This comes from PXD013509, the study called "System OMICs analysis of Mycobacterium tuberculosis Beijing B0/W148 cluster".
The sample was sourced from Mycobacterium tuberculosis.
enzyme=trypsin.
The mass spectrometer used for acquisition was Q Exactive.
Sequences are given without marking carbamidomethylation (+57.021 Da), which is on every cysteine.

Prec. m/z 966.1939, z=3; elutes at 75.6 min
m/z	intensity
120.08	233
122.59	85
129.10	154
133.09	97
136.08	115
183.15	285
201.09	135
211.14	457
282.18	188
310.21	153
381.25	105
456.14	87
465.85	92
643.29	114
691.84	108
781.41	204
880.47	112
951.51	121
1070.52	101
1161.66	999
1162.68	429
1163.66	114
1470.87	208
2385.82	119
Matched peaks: 120.08 is immonium F, 183.15 is PL-CO internal, 201.09 is b2, 211.14 is PL internal, 310.21 is PLV internal, 643.29 is b6, 781.41 is y7, 880.47 is y8, 951.51 is y9, 1161.66 is y11, 1470.87 is y14
Rank 1: EAALEELAAQEVTAPLVPLAVSAFLTSR 0.90
Mods: none | Theoretical neutral mass: 2895.5593 Da | Mass error: +0.2 ppm | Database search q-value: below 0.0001 | Protein match: Polyketide synthase Pks13 (pks13, I6X8D2) | Organism: Mycobacterium tuberculosis | Neutral mass: 2895.560 Da